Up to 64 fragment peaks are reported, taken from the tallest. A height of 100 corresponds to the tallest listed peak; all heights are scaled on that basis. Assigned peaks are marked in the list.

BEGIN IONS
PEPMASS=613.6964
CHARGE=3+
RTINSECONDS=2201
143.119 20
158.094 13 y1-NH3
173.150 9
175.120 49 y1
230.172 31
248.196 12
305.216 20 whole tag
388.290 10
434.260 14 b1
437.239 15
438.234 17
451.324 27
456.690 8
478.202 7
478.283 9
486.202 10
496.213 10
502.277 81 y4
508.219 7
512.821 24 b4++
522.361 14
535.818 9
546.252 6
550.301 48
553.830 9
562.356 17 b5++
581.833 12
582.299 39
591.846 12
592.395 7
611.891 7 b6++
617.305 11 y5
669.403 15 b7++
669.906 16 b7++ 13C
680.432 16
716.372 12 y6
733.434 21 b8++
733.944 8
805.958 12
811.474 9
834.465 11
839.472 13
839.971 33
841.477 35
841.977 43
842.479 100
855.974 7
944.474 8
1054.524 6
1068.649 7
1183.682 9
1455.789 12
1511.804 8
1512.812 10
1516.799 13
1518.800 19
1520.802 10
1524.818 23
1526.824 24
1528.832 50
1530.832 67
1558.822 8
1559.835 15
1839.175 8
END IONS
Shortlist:
1. (tmtpro)-ESAK(tmtpro)VVDQAQR: 99%
Mods: a TMTpro tag on the N-terminus and a TMTpro tag on K4 | Formula: C66[13C]14H137N19[15N]4O25 | Theoretical neutral mass: 1838.0507 Da | Mass error: +9.1 ppm | Matched intensity: 25% | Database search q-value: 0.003 | Protein: Actin-related protein 3B (Actr3b, Q641P0) | Protein's organism: Mus musculus | Measured neutral mass: 1838.067 Da

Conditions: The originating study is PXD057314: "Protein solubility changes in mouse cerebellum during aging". Sample source (organism): Mus musculus. Sample details: run type: fraction series; material: cerebellum; fraction: 64. The digesting enzyme was trypsin. MS/MS on Orbitrap Exploris 480, fragmentation by HCD.